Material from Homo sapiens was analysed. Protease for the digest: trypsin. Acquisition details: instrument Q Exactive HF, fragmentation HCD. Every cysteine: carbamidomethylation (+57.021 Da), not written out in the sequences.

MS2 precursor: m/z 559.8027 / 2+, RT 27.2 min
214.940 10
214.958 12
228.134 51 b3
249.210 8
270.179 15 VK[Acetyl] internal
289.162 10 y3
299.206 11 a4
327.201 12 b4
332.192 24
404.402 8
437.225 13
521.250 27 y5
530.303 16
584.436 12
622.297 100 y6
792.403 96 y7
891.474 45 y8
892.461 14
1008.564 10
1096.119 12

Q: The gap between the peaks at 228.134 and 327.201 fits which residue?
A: The gap amounts to 99.067; the matching residue is valine (V) at residue mass 99.068.

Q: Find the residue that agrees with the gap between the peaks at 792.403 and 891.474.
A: The match is valine (V): gap 99.071, residue mass 99.068.

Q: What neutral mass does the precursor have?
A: 1117.591 Da. Working: subtract the proton mass 1.00728 from the m/z, then multiply by 2.

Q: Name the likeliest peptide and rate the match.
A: AGVVK[Acetyl]TMTGGR, probability 0.99

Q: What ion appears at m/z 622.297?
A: The peak at m/z 622.297 comes from y6, that is, the last 6 residues (TMTGGR), charge 1+.

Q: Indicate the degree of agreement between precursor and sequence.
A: Calculated m/z 559.8030 implies an error of -0.5 ppm.

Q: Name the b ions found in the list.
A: b3 and b4.